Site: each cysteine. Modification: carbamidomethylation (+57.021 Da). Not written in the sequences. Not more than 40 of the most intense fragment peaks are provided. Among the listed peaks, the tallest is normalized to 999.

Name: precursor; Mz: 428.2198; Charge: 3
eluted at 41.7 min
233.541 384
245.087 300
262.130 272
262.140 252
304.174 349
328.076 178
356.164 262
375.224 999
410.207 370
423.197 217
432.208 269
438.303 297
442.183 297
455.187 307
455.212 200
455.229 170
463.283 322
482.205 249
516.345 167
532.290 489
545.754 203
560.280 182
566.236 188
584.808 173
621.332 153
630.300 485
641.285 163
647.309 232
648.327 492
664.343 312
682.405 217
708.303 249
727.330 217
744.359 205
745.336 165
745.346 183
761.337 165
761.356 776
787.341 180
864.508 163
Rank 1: FRLDDNFIDK
Confidence in the match: very high, 99%
Modified residues: none
Chemical formula: C58H87N15O18
Theoretical neutral mass: 1281.6354 Da
Matched intensity: 31%
Bond coverage: 6 of 9
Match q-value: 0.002
From protein: ribonucleoside-triphosphate reductase (thioredoxin) (NEF87_002930, A0ABY6HT05)
Residues: 109-118
Neutral mass: 1281.638 Da
Order not fixed by the main ion series: F1-R2, L3-D4, D9-K10
Peak labels: 262.14 (y2); 304.17 (b2); 375.22 (y3); 532.29 (b4); 630.30 (b5-17); 647.31 (b5); 761.36 (b6)

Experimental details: The sample comes from Candidatus Lokiarchaeum ossiferum. Recorded for this sample: material: formaldehyde-crosslinked cell lysate; treatment: anti-Lokiactin antibody pull-down; extract: immunoprecipitation, on-bead digest. Proteins were proteolysed with trypsin. Instrument | timsTOF HT.